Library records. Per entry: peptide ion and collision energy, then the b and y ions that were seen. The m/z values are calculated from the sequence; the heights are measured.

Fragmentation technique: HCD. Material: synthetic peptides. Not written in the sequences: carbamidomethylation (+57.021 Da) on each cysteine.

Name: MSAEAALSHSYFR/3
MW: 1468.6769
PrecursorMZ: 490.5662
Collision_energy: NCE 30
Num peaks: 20
175.119 285 y1
219.080 238 b2
243.129 24 y3²⁺
290.117 24 b3
355.174 107 y5²⁺
398.690 155 y6²⁺
455.233 226 y7²⁺
485.251 155 y3
490.751 392 y8²⁺
526.270 547 y9²⁺
572.283 357 y4
590.791 369 y10²⁺
626.309 654 y11²⁺
669.826 928 y12²⁺
709.342 452 y5
796.374 999 y6
909.458 488 y7
980.495 321 y8
1051.532 285 y9
1180.575 36 y10

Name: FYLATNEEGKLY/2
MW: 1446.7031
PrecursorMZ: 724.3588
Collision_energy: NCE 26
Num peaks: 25
182.081 180 y1
295.165 200 y2
311.139 999 b2
423.260 50 y3
424.223 390 b3
477.232 30 y8²⁺
480.282 150 y4
495.260 100 b4
569.293 100 y10²⁺
577.280 50 b10²⁺
596.308 40 b5
609.324 90 y5
633.822 70 b11²⁺
650.825 50 y11²⁺
710.351 20 b6
738.367 90 y6
839.393 60 b7
852.410 220 y7
953.457 549 y8
968.436 50 b8
1024.495 699 y9
1137.579 679 y10
1153.552 160 b10
1266.636 100 b11
1300.642 40 y11

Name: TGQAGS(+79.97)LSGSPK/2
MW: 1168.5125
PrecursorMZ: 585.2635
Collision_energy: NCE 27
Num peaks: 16
147.113 200 y1
159.076 270 b2
244.166 500 y2
287.135 789 b3
331.198 130 y3
358.172 460 b4
388.219 180 y4
415.194 50 b5
442.200 40 y9²⁺
475.251 350 y5
506.229 340 y10²⁺
534.740 120 y11²⁺
588.335 170 y6
755.333 130 y7
812.355 539 y8
883.392 999 y9

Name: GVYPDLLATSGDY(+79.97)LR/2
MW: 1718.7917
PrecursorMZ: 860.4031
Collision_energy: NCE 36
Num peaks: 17
157.097 60 b2
175.119 190 y1
288.203 30 y2
320.160 50 b3
531.233 280 y3
532.240 30 b5
645.324 10 b6
646.260 50 y4
703.281 310 y5
790.313 490 y6
891.361 709 y7
962.398 999 y8
1075.482 519 y9
1188.566 220 y10
1189.573 60 b12
1303.593 130 y11
1400.646 300 y12

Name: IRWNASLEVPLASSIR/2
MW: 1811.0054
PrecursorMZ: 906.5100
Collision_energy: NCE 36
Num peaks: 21
175.119 966 y1
270.192 278 b2
462.267 55 y4
485.759 78 b8²⁺
533.304 89 y5
583.819 55 b10²⁺
728.384 67 b6
743.441 855 y7
819.454 78 b15²⁺
841.468 466 b7
842.509 544 y8
849.968 67 y15²⁺
970.510 999 b8
971.552 566 y9
1069.579 721 b9
1084.636 266 y10
1171.668 477 y11
1242.705 255 y12
1279.716 100 b11
1356.748 278 y13
1542.828 300 y14